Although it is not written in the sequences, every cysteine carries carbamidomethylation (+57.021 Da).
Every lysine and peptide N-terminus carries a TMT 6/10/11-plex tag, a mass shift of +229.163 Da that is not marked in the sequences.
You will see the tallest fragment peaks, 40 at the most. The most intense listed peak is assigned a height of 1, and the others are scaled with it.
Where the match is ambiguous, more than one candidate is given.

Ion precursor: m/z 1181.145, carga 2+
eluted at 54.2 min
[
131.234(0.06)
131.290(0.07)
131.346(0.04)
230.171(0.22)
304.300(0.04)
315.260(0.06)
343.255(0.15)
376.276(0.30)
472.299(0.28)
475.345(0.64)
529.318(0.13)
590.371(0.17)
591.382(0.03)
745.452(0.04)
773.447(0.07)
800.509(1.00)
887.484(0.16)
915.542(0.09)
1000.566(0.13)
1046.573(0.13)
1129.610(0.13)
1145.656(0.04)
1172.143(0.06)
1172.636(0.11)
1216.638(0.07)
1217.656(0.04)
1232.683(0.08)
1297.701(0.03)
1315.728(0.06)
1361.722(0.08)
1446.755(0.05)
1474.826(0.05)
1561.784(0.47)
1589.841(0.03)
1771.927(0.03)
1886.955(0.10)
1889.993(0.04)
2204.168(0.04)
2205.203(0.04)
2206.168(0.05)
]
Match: LEGPFNIESVMDPIDVK (high, 99%)
PTMs: only the fixed ones
Molecular formula: C101[13C]8H175N21[15N]2O32S
Calculated monoisotopic mass: 2360.2703 Da
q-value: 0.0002
Observed mass: 2360.275 Da
Annotated peaks:
[
131.234(0.06) ?
131.290(0.07) ?
131.346(0.04) ?
230.171(0.22) tag ion
304.300(0.04) ?
315.260(0.06) a_1
343.255(0.15) b_1
376.276(0.30) y_1
472.299(0.28) b_2
475.345(0.64) y_2
529.318(0.13) b_3
590.371(0.17) y_3
591.382(0.03) ?
745.452(0.04) a_5
773.447(0.07) b_5
800.509(1.00) y_5
887.484(0.16) b_6
915.542(0.09) y_6
1000.566(0.13) b_7
1046.573(0.13) y_7
1129.610(0.13) b_8
1145.656(0.04) y_8
1172.143(0.06) precursor-H2O^2
1172.636(0.11) precursor-NH3^2
1216.638(0.07) b_9
1217.656(0.04) ?
1232.683(0.08) y_9
1297.701(0.03) b_10-H2O
1315.728(0.06) b_10
1361.722(0.08) y_10
1446.755(0.05) b_11
1474.826(0.05) y_11
1561.784(0.47) b_12
1589.841(0.03) ?
1771.927(0.03) b_14
1886.955(0.10) b_15
1889.993(0.04) y_15
2204.168(0.04) ?
2205.203(0.04) ?
2206.168(0.05) ?
]

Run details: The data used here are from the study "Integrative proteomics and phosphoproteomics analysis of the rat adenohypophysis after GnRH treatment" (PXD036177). The biological source of the sample is Rattus norvegicus. Experimental condition: material: adenohypophysis; multiplexed conditions: negative control and GnRH (gonadorelin) treated. The digest was prepared with trypsin. Precursors were fragmented using HCD; instrument: Q Exactive HF.